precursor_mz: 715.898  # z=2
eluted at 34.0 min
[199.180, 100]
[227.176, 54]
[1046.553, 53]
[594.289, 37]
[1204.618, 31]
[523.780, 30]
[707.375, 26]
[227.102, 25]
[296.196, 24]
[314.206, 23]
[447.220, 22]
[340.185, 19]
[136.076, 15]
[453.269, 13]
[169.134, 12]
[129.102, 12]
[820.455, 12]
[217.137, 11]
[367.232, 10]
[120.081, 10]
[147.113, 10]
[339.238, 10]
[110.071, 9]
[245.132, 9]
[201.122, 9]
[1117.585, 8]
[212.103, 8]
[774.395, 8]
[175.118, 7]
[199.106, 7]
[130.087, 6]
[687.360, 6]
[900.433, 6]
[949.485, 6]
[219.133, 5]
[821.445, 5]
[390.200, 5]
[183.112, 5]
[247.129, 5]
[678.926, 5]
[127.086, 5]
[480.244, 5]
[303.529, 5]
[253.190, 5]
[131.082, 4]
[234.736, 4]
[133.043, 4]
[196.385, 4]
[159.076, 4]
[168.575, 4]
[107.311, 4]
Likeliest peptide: ILSAPEIIFGNEK [99%]
Modified residues: none
Elemental formula: C66H107N15O20
Calculated monoisotopic mass: 1429.7817 Da
Matched intensity: 77%
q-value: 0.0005
Order taken from the database: P5-E6, N11-E12
Peak annotations: Imm-F 120.081, y1-H2O 129.102, y1-NH3 130.087, internal SA-CO 131.082, y1 147.113, internal SA 159.076, internal LS-H2O 183.112, internal PE-CO 199.106, a2 199.180, internal LS 201.122, internal PE 227.102, b2 227.176, b3-H2O 296.196, b3 314.206, internal PEI 340.185, b4-H2O 367.232, y3 390.200, y4 447.220, internal PEII 453.269, y9++ 523.780, y5 594.289, y6 707.375, y7 820.455, y9 1046.553, y10 1117.585, y11 1204.618

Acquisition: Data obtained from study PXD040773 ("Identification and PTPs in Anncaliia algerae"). The sample comes from Anncaliia algerae. The study sought new polar tube proteins of the microsporidian Anncaliia algerae. Polar tubes were purified from germinated spores, and their proteins were extracted in three ways (total extract, SDS extract, and sequential SDS then DTT extract) and identified by LC-MS/MS. Sample conditions: material: purified polar tubes from germinated spores; extract: sequential extract: 2.5% SDS, then 2.5% SDS with 100 mM DTT. Enzyme: trypsin. Instrument: Q Exactive HF; fragmentation: HCD.